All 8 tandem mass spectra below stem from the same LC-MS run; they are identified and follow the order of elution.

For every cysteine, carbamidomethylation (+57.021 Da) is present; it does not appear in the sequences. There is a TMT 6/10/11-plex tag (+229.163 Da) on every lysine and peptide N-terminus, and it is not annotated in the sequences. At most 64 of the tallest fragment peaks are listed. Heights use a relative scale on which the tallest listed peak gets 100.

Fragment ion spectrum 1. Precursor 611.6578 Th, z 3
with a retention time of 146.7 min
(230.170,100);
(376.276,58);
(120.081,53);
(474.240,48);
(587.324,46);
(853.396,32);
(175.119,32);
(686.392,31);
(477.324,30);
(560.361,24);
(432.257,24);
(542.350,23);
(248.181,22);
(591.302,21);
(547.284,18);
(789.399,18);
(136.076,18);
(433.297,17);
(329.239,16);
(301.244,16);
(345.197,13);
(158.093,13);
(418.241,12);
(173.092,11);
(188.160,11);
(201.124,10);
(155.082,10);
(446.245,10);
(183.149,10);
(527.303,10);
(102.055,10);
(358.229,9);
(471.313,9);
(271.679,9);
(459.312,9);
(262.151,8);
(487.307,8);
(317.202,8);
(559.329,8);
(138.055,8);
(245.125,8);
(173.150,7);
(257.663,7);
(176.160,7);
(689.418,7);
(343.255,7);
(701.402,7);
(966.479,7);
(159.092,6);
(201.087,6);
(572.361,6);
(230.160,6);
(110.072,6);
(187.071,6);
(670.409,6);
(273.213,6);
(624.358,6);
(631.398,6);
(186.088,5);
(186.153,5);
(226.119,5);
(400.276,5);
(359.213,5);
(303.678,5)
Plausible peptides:
1. DEIVLSGNDIDAVSR picked at isotope +1 | 85%
2. DEIVLSGN[Deamidated]DIDAVSR | 15%
Calculated monoisotopic mass: 1830.9526 Da
Fragment annotation (top candidate): imm E at 102.055, y1-17 at 158.093, y1 at 175.119, tag ion at 230.170, y2-17 at 245.125, y2 at 262.151, a1 at 317.202, b1 at 345.197, y4 at 432.257, a2 at 446.245, b2 at 474.240, y5 at 547.284, a3 at 559.329, b3 at 587.324, b4 at 686.392

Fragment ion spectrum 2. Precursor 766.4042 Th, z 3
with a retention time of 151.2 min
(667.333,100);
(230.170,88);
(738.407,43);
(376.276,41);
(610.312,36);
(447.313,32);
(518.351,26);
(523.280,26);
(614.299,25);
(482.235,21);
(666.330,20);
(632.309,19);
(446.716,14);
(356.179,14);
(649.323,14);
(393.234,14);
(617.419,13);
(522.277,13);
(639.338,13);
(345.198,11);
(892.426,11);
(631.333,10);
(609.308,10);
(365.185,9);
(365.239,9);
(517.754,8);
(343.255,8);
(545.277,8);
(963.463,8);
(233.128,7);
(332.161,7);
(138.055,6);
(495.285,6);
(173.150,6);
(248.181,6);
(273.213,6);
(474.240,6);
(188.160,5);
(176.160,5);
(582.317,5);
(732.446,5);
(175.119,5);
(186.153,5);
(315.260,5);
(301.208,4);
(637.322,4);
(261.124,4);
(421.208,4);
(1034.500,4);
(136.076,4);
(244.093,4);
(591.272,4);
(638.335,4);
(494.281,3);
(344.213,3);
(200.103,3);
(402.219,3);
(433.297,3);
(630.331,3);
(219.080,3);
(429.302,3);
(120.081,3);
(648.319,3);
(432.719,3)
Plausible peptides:
1. DEASPYAAM[Oxidation]LAAQDVAAK picked at isotope +1 | 99%
Calculated monoisotopic mass: 2295.1822 Da
Fragment annotation: imm Y at 136.076, tag ion at 230.170, internal-PYA at 332.161, b1 at 345.198, y1 at 376.276, y2-18 at 429.302, y2 at 447.313, b2 at 474.240, y3 at 518.351, b3 at 545.277, b4-18 at 614.299, y4 at 617.419, b4 at 632.309, y5 at 732.446, b6 at 892.426, b7 at 963.463, b8 at 1034.500

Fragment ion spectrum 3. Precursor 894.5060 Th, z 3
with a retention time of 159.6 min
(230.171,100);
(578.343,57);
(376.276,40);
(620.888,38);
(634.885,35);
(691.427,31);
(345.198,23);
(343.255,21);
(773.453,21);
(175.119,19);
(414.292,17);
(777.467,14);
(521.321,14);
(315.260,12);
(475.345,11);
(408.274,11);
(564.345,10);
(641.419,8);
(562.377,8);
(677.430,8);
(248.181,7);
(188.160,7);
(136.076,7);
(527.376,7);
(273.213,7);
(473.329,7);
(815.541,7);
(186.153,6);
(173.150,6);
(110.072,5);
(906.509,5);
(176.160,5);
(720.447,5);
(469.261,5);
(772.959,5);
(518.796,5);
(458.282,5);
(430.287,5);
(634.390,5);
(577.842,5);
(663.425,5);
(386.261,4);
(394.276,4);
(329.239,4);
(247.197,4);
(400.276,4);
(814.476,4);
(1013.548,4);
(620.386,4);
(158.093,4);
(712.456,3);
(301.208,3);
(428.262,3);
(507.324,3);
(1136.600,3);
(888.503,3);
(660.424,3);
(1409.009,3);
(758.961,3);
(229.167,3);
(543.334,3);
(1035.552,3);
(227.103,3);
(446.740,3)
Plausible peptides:
1. DIKPENILYTEEGGTSVK picked at isotope +1 | 99%
Calculated monoisotopic mass: 2679.4939 Da
Fragment annotation: imm Y at 136.076, internal-PE at 227.103, tag ion at 230.171, b1 at 345.198, y1 at 376.276, b3^2+ at 408.274, a2 at 430.287, b2 at 458.282, y2 at 475.345, b5^2+ at 521.321, y3 at 562.377, b6^2+ at 578.343, b7^2+ at 634.885, y4 at 663.425, b8^2+ at 691.427, y5 at 720.447, b9^2+ at 772.959, y6 at 777.467, b10-18^2+ at 814.476, b3 at 815.541, prec-17^3+ at 888.503, y7 at 906.509, y8 at 1035.552, y9 at 1136.600

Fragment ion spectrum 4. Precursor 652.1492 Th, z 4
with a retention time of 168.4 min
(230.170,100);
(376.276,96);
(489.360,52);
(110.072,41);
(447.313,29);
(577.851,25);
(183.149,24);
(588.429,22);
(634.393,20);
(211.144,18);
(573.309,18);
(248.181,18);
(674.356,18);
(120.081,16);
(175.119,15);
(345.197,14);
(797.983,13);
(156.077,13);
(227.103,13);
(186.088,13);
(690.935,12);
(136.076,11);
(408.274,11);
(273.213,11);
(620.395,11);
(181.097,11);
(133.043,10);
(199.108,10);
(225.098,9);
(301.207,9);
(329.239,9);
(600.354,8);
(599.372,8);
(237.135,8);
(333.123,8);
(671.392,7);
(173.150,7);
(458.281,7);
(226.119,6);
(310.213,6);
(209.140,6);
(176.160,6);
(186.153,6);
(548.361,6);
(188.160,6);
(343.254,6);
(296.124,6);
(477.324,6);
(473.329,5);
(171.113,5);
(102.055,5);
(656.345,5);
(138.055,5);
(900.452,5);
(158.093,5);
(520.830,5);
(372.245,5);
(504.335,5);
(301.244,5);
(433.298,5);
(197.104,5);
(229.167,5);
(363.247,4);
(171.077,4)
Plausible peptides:
1. DIKPQNLLVDPTSHVLK picked at isotope +1 | 99%
Calculated monoisotopic mass: 2603.5619 Da
Protein's organism: Emiliania huxleyi
Fragment annotation: imm H at 110.072, tag ion at 230.170, b1 at 345.197, y4^2+ at 363.247, y1 at 376.276, b3^2+ at 408.274, b2 at 458.281, y2 at 489.360, b5^2+ at 520.830, b6^2+ at 577.851, y3 at 588.429, b7^2+ at 634.393, b8^2+ at 690.935, b10^2+ at 797.983

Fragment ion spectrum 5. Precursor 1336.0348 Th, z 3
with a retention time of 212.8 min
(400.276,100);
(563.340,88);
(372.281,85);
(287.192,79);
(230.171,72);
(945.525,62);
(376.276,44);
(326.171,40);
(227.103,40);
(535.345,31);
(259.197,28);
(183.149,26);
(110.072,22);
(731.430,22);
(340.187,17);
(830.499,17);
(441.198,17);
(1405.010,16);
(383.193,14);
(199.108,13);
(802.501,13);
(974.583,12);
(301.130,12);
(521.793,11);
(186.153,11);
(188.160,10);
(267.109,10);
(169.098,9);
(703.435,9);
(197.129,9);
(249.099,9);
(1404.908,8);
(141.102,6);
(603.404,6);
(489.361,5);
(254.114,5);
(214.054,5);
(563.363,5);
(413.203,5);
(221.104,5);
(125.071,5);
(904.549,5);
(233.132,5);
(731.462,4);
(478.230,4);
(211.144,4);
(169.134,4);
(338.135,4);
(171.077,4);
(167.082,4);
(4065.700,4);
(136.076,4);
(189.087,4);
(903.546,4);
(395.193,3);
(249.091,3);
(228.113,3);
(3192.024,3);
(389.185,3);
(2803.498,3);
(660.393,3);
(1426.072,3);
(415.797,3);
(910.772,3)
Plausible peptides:
1. GIYPAVDPLDSTSTM[Oxidation]LQPEIVGAEHYATAQNIK picked at isotope +2 | 85%
Calculated monoisotopic mass: 4003.0654 Da
Protein's organism: Emiliania huxleyi
Fragment annotation: imm H at 110.072, imm Y at 136.076, internal-PA-28 at 141.102, internal-PA at 169.098, internal-ST-18 at 171.077, internal-PL-28 at 183.149, internal-ST at 189.087, internal-PE-28 at 199.108, internal-PL at 211.144, internal-PE at 227.103, tag ion at 230.171, internal-TM[Oxidation] at 249.091, internal-EH-18 at 249.099, a1 at 259.197, internal-EH at 267.109, b1 at 287.192, internal-HY at 301.130, internal-DPL at 326.171, internal-PEI at 340.187, a2 at 372.281, y1 at 376.276, internal-PAVD at 383.193, internal-M[Oxidation]LQ at 389.185, b2 at 400.276, internal-PLDS at 413.203, internal-DPLD at 441.198, y2 at 489.361, a3 at 535.345, b3 at 563.340, y3 at 603.404, b4 at 660.393, a5 at 703.435, b5 at 731.430, y4 at 731.462, y5 at 802.501, b6 at 830.499, y6 at 903.546, y6 M+1 at 904.549, b7 at 945.525, y7 at 974.583

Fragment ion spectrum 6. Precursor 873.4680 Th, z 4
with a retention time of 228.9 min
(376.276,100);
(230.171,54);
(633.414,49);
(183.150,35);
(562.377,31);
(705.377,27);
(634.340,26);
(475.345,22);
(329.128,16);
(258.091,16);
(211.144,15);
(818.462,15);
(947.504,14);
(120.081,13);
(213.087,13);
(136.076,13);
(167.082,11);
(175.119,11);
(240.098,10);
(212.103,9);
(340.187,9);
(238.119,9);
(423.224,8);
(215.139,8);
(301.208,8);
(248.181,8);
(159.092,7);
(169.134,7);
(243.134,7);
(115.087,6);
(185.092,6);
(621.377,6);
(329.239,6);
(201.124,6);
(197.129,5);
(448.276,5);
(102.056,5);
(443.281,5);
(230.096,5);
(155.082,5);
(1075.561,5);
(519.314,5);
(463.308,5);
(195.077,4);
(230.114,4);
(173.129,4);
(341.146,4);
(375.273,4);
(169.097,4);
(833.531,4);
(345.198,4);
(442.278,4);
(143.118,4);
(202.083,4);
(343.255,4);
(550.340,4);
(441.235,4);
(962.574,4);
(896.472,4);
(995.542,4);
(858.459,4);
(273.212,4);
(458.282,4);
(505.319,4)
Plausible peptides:
1. AFADALEQTPCALAENSGLQPIETVASVK picked at isotope +2 | 98%
Calculated monoisotopic mass: 3487.8274 Da
Fragment annotation: imm E at 102.056, imm F at 120.081, internal-TV-28 at 173.129, internal-PI-28 at 183.150, internal-TV at 201.124, internal-NS at 202.083, internal-PI at 211.144, internal-QT-18 at 212.103, internal-LE-28 at 215.139, internal-PC-28 at 230.096, internal-QT at 230.114, tag ion at 230.171, internal-LE at 243.134, internal-PC at 258.091, a1 at 273.212, b1 at 301.208, internal-PCA at 329.128, internal-PIE at 340.187, y1 at 376.276, internal-PIET at 441.235, b2 at 448.276, y2 at 475.345, b3 at 519.314, y3 at 562.377, y4 at 633.414, b4 at 634.340, b5 at 705.377, b6 at 818.462, y6 at 833.531, b7 at 947.504, y7 at 962.574, b8 at 1075.561

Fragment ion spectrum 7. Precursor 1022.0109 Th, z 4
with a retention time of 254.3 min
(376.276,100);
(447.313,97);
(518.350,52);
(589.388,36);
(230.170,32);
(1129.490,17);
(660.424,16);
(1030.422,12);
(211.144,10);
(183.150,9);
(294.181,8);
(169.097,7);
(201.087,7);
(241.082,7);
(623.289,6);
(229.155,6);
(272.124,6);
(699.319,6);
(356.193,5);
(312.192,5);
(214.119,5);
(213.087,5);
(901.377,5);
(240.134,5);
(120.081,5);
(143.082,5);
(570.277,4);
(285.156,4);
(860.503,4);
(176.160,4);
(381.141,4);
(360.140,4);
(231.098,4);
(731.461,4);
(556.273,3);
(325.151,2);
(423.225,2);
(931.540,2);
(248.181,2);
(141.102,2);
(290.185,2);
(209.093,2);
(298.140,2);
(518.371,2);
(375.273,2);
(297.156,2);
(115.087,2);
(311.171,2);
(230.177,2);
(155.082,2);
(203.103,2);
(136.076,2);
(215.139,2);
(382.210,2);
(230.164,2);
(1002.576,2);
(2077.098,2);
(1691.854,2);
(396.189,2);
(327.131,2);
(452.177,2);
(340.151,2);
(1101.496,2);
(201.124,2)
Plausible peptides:
1. YDDYDEVPLTEEEVAEAIANETAAAAAAAEAAAAAK picked at isotope +2 | 90%
Calculated monoisotopic mass: 4081.9897 Da
Protein's organism: Emiliania huxleyi
Fragment annotation: internal-AA-28 at 115.087, imm Y at 136.076, internal-AA at 143.082, internal-PL-28 at 183.150, internal-AE at 201.087, internal-TE-28 at 203.103, internal-PL at 211.144, internal-TE-18 at 213.087, internal-AAA at 214.119, internal-LT at 215.139, tag ion at 230.170, internal-TE at 231.098, internal-AEA at 272.124, internal-AAAA at 285.156, internal-PLT-18 at 294.181, internal-PLT at 312.192, internal-TEE at 360.140, y1 at 376.276, y2 at 447.313, y3 at 518.350, internal-PLTEE at 570.277, y4 at 589.388, b3 at 623.289, y5 at 660.424, internal-PLTEEE at 699.319, y6 at 731.461, y7 at 860.503, b5 at 901.377, y8 at 931.540, y9 at 1002.576, b6 at 1030.422, a7 at 1101.496, b7 at 1129.490

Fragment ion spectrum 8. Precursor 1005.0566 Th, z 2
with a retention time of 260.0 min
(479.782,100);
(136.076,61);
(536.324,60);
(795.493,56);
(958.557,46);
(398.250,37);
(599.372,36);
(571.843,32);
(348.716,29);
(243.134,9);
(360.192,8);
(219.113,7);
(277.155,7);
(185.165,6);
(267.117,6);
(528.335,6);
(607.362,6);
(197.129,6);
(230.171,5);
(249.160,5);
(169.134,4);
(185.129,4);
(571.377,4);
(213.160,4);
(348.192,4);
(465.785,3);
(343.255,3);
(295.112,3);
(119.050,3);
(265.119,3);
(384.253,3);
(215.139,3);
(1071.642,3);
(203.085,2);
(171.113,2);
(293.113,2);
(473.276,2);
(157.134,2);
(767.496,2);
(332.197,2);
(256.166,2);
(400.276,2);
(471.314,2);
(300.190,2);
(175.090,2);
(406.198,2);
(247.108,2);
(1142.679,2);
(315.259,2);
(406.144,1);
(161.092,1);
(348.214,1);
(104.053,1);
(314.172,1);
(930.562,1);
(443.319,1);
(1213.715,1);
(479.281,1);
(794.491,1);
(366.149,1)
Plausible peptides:
1. IGAGAPVYLAAVLEYMAA | 99%
Calculated monoisotopic mass: 2008.0906 Da
Fragment annotation: imm M at 104.053, imm Y at 136.076, y2 at 161.092, tag ion at 230.171, internal-LAA at 256.166, a1 at 315.259, b1 at 343.255, internal-YLA at 348.192, internal-PVY at 360.192, internal-YMA at 366.149, b2 at 400.276, internal-LEY at 406.198, a3 at 443.319, b3 at 471.314, internal-PVYL at 473.276, b4 at 528.335, a5 at 571.377, b5 at 599.372, a7 at 767.496, b7 at 795.493, a8 at 930.562, b8 at 958.557, b9 at 1071.642, b10 at 1142.679, b11 at 1213.715

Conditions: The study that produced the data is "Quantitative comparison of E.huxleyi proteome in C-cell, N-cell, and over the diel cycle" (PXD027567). This sample is of Emiliania huxleyi origin. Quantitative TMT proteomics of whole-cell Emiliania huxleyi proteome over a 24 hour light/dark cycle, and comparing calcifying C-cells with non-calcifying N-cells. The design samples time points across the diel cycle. Digested with trypsin. Instrument used: Q Exactive HF. Fragmentation used: HCD.